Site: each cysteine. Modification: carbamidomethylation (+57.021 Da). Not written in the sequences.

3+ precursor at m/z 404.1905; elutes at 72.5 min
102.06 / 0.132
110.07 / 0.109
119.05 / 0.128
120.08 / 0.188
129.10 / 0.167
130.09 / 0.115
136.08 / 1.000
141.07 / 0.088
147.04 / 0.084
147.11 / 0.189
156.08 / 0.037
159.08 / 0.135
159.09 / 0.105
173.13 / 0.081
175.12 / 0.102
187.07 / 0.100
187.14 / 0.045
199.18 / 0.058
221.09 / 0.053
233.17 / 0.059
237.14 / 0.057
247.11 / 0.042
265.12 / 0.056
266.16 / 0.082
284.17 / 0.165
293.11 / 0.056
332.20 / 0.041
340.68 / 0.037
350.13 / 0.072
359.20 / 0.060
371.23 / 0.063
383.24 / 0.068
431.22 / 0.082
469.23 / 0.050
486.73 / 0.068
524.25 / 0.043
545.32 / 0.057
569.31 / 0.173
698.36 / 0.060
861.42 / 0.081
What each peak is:
147.11 y1 +K
284.17 y2 +H
383.24 y3 +V
698.36 y5 +EW
861.42 y6 +Y
431.22 y6^2
524.25 y8^2 +GE
221.09 b2 +YG
350.13 b3 +E
129.10 y1-H2O
130.09 y1-NH3
266.16 y2-H2O
340.68 y5-H2O^2
486.73 y7-H2O^2
159.08 int. GE-CO
187.07 int. GE
237.14 int. VH
265.12 int. EY-CO
293.11 int. EY
102.06 immonium E
110.07 immonium H
136.08 immonium Y
159.09 immonium W
Match: YGEYEWVHK (secure, 99%)
Mods: none
Molecular formula: C58H75N13O16
From protein: Ribosome production factor 1 (RPF1, Q9H9Y2)
Location: 328-336
Protein's organism: Homo sapiens

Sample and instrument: In terms of species, the sample is from Homo sapiens. Experimental condition: material: colorectal tissue, microdissected cells (FFPE); clinical group: adenoma. Proteolysis was carried out with trypsin. Ion dissociation was performed by HCD.